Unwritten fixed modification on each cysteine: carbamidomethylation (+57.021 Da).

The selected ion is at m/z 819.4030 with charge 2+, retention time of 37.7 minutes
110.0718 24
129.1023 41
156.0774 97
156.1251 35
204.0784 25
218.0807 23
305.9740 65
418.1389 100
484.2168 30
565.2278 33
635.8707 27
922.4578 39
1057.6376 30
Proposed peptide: CAADVKAPLEVAQEH
Estimated confidence: 0.90
Chemical formula: C69H112N20O24S
Calculated mass: 1636.7879 Da
Precursor mass error: +2.2 ppm
Bond coverage: 4 of 14
Protein match: Pyridoxal phosphate homeostasis protein (PLPBP, O94903)
Residues: 261-275
Neutral mass: 1636.791 Da
Order taken from the database: C1-D4, V5-A7, P8-V11, A12-E14
Annotation: 110.0718 = immonium H; 156.0774 = y1; 204.0784 = a2; 418.1389 = b4; 484.2168 = y4; 922.4578 = y8

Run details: This sample is of Homo sapiens origin. Biopsies homogenised in RIPA with inhibitors; pools of five per outcome separated by SDS-PAGE, lanes cut into horizontal slices, in-gel reduction, alkylation and trypsin digestion; nano-UHPLC-MS/MS on Q Exactive HF, label-free. Sample conditions: run type: fraction series; material: kidney cortex biopsy, pooled; fraction: gel slice 17. Enzyme used for proteolysis: trypsin. The mass spectrometer used for acquisition was Q Exactive HF.